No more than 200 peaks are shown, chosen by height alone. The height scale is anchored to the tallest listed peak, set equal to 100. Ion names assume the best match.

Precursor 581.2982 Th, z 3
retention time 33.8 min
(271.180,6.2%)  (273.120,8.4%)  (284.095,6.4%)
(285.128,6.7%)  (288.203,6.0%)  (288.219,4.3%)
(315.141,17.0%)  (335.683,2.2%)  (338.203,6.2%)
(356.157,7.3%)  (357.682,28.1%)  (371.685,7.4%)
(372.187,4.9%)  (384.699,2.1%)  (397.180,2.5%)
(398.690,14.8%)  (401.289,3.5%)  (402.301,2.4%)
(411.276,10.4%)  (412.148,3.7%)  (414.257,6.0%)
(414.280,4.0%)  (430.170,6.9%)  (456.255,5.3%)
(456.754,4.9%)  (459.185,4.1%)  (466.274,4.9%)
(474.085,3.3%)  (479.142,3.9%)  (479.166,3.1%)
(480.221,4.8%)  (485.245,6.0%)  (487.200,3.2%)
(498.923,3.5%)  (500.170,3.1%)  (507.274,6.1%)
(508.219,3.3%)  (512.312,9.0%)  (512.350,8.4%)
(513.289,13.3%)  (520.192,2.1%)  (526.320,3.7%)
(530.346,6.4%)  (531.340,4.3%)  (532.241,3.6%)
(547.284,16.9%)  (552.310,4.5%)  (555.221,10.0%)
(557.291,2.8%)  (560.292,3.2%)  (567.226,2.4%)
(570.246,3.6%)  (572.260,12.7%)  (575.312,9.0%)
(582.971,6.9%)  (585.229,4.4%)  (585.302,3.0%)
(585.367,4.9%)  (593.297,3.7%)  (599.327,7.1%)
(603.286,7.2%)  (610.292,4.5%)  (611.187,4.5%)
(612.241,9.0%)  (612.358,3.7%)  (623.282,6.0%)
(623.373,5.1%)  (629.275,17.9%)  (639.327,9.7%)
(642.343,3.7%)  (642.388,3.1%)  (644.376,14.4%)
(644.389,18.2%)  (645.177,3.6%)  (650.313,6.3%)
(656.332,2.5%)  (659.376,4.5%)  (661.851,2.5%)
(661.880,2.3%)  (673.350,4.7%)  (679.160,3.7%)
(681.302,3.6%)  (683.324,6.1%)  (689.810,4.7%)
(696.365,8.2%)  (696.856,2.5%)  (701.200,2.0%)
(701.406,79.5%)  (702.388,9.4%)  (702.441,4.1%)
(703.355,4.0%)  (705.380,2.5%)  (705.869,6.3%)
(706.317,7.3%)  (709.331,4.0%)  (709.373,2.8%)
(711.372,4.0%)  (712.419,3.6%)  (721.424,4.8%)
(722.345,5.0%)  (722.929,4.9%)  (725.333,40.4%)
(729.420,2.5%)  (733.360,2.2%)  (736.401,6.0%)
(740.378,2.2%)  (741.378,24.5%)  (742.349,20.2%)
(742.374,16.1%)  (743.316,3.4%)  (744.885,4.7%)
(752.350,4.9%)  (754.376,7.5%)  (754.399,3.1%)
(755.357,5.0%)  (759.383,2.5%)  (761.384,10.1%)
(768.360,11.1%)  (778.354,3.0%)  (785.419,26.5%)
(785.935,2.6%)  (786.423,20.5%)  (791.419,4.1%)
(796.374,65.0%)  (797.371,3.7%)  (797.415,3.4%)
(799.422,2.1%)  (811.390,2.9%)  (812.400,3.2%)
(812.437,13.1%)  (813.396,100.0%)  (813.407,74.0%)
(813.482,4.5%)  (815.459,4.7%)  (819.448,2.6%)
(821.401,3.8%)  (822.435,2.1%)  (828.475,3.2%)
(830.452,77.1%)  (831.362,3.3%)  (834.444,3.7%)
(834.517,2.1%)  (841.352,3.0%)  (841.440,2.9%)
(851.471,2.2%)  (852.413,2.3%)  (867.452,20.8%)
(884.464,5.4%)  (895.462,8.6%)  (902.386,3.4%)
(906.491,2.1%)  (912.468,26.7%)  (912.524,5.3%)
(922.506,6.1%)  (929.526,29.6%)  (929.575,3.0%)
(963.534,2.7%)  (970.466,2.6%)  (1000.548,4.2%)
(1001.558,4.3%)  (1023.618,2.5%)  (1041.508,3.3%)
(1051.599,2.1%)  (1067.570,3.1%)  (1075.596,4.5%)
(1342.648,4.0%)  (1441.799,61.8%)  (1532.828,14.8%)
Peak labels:
- 288.20: y2 +IR
- 401.29: y3 +I
- 530.35: y4 +E
- 644.38: y5 +N
- 701.41: y6 +G
- 830.45: y7 +E
- 929.53: y8 +V
- 1000.55: y9 +A
- 1441.80: y13
- 785.94: y14²⁺ +E
- 629.28: b5
- 315.14: b5²⁺
- 742.35: b6 +L
- 371.69: b6²⁺
- 813.40: b7 +A
- 912.47: b8 +V
- 1041.51: b9 +E
- 271.18: y2-NH3
- 812.44: y7-H2O
- 456.26: y8-H2O²⁺
- 284.10: b2-NH3
- 612.24: b5-NH3
- 725.33: b6-NH3
- 796.37: b7-NH3
- 398.69: b7-NH3²⁺
- 273.12: a2
- 575.31: parent-H2O³⁺
- 372.19: b6²⁺+i
- 456.75: y8-H2O²⁺+i
- 797.37: b7-NH3+i
- 1001.56: y9+i
Hits:
1) (+57.02)-NEGRDLAVEGNEIIR | low, 40%
2) NE(+57.02)GRDLAVEGNEIIR | very low, 25%
3) NEGRD(+57.02)LAVEGNEIIR | very low, 5%

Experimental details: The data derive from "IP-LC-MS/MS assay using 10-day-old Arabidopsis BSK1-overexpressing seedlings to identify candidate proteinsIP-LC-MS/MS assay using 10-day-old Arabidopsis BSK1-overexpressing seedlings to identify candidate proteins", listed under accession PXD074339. The biological material was derived from Arabidopsis thaliana. Recorded for this sample: material: seedlings; time: 10 days; extract: anti-GFP immunoprecipitation. Protease: trypsin. Mass spectrometer: timsTOF Pro. Fragmentation method: CID.